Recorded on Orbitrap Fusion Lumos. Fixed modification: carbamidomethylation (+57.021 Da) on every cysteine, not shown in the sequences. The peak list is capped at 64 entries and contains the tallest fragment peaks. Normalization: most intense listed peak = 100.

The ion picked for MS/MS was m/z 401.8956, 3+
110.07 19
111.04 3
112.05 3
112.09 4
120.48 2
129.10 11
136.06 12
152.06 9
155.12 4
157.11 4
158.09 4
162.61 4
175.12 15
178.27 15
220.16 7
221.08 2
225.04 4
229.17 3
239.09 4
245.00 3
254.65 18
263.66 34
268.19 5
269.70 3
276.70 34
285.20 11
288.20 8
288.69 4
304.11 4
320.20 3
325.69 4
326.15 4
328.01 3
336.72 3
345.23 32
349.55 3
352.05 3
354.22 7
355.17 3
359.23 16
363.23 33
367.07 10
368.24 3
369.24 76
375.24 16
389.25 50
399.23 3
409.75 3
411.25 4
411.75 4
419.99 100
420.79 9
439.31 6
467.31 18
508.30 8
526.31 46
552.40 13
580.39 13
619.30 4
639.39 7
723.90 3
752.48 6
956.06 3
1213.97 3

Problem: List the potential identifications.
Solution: RKS(+79.97)ILHTIR, confident

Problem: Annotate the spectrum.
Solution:
110.07  imm H
112.09  imm R-17
157.11  y1-18
158.09  y1-17
175.12  y1
254.65  y4-18^2
263.66  y4^2
285.20  b2
288.20  y2
320.20  y5^2
354.22  b3-98
359.23  b6-98^2
369.24  prec-98^3
389.25  y3
409.75  b7-98^2
411.25  y7-98^2
467.31  b4-98
508.30  y4-18
526.31  y4
580.39  b5-98
639.39  y5
752.48  y6

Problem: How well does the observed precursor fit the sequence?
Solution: Calculated m/z: 401.8956; error: +0.1 ppm.

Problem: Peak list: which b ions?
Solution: b2.

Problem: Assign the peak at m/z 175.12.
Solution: The peak at m/z 175.12 belongs to y1, i.e. the last residue (R), charge 1+.